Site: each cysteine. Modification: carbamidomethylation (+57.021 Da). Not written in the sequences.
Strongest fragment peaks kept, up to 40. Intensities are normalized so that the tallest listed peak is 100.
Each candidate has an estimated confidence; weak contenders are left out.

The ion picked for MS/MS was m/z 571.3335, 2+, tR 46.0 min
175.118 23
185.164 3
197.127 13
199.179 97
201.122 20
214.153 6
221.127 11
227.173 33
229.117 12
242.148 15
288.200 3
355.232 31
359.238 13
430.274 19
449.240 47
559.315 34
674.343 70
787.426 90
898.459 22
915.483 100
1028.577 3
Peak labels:
y1: 175.12
y2: 288.20
y3: 359.24
y4: 430.27
y5: 559.32
y6: 674.34
y7: 787.43
y8: 915.48
y9: 1028.58
b2: 227.17
b3: 355.23
y8-NH3: 898.46
y8-H2O++: 449.24
a2: 199.18
int. ID-CO: 201.12
int. IQ-CO: 214.15
int. ID: 229.12
int. IQ: 242.15
Call: IIQIDEAALR (99%)
PTMs: none
Chemical formula: C50H88N14O16
Theoretical neutral mass: 1140.6503 Da
Precursor error: +1.9 ppm
Share of listed intensity explained: 96%
Cleavages seen: 9 of 9
Neutral mass: 1140.652 Da

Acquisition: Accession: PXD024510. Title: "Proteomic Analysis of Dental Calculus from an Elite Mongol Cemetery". Recorded for this sample: organism: Homo sapiens; material: dental calculus (archaeological); extract: SP3 protein extraction, trypsin digest. The proteins had been digested by trypsin. The measurements were made on Q Exactive.